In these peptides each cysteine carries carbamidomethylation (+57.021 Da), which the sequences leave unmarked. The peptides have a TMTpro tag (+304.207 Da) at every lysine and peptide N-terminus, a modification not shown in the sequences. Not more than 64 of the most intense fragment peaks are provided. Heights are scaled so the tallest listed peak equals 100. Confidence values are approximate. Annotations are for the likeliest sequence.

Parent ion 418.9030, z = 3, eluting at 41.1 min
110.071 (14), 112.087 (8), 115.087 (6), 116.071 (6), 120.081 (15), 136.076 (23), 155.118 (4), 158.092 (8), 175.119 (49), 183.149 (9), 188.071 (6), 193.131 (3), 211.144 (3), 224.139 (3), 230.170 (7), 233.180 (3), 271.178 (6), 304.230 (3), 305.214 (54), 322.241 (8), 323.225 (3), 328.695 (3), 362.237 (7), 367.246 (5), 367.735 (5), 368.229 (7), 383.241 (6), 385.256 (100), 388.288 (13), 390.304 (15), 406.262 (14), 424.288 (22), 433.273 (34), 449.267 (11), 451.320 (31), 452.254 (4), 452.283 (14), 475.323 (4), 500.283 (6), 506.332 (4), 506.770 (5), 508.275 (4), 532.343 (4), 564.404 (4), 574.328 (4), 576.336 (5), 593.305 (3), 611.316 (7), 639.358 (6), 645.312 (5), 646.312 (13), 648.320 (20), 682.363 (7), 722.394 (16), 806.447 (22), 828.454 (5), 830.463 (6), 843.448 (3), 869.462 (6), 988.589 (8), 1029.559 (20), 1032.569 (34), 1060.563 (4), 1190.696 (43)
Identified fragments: 112.087 (Imm-R-17), 120.081 (Imm-F), 158.092 (y1-17), 175.119 (y1), 193.131 (y3^2), 271.178 (y2-17), 305.214 (intact tag), 328.695 (y5^2), 367.246 (y3-18), 368.229 (y3-17), 385.256 (y3), 424.288 (a1), 452.283 (b1), 500.283 (y4), 639.358 (y5-17), 806.447 (b4-64)
Candidate: FM[+15.9949]RDPIR
Confidence: almost certain, 99%
Molecular formula: C49[13C]7H92N14[15N]2O14S; Calculated mass: 1253.6875 Da; Backbone bonds with an ion: 5 of 6; Precursor neutral mass: 1253.687 Da

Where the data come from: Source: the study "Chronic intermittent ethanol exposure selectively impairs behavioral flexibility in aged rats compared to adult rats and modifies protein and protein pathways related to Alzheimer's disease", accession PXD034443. The material is from Rattus norvegicus. Sample details: material: hippocampus; time: aged (70 weeks old at start); tmt mix: ethanol gavage and water gavage rats; fraction: 10. Digestion of the proteins employed trypsin. For these measurements the instrument was Q Exactive HF.